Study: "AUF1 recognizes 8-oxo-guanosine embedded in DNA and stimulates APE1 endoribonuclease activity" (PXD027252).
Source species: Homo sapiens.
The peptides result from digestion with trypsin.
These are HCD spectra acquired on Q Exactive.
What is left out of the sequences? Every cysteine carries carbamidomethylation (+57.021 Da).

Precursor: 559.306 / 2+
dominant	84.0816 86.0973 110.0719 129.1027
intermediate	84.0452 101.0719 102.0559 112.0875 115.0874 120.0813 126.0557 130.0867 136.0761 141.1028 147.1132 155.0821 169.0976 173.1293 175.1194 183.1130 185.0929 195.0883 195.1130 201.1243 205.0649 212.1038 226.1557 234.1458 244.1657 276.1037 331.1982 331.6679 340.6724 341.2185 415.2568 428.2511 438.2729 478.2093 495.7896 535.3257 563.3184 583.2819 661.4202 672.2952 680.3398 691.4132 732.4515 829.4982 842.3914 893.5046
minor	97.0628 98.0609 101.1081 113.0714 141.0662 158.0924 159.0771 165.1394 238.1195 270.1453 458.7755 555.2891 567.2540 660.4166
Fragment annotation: 147.1132 = y(1), 244.1657 = y(2), 341.2185 = y(3), 438.2729 = y(4), 535.3257 = y(5), 159.0771 = b(2), 583.2819 = b(6), 680.3398 = b(7), 340.6724 = b(7)++, 129.1027 = y(1)-H2O, 130.0867 = y(1)-NH3, 226.1557 = y(2)-H2O, 141.0662 = b(2)-H2O, 331.6679 = b(7)-H2O++, 555.2891 = a(6), 84.0816 = imm K-NH3, 86.0973 = imm L/I, 101.1081 = imm K, 110.0719 = imm H
Peptide call: GTSSHLPPPPK
How sure: 0.99
Calculated mass: 1116.5928 Da
Backbone bonds with an ion: 6 of 10
Order taken from the database: G1-T2, S3-L6